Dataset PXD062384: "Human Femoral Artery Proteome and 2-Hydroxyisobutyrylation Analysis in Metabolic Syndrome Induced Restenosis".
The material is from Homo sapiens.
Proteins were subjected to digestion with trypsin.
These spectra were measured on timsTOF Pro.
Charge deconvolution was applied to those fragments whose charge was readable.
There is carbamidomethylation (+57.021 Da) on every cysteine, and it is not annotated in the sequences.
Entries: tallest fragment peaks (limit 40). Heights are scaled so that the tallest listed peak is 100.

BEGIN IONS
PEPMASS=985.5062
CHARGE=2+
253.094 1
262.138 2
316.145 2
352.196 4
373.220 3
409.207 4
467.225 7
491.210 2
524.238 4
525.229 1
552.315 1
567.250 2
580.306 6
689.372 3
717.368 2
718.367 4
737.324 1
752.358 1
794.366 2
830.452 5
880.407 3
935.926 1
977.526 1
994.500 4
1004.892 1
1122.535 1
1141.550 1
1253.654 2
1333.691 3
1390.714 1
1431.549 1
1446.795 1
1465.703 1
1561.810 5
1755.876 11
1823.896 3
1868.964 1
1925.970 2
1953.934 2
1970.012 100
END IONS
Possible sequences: {"TIHDLHLFIENIDFN(+0.98)K": 0.99}
Mods: deamidation on N15
Elemental formula: C91H136N22O27
Theoretical neutral mass: 1968.9945 Da
Mass error: +1.7 ppm
Matched intensity: 84%
Bond coverage: 14 of 15
From protein: Apolipoprotein B-100 (APOB, P04114)
Location: 2225-2240
Species: Homo sapiens
Observed mass: 1968.998 Da
Peak labels:
- 262.138: y2
- 352.196: b3
- 409.207: y3
- 467.225: b4
- 524.238: y4
- 552.315: a5
- 580.306: b5
- 689.372: a6
- 717.368: b6
- 830.452: b7
- 880.407: y7
- 977.526: b8
- 1122.535: y9-H2O
- 1253.654: y10
- 1333.691: b11
- 1390.714: y11
- 1446.795: b12
- 1561.810: b13
- 1755.876: y14
- 1823.896: b15
- 1868.964: y15
- 1970.012: precursor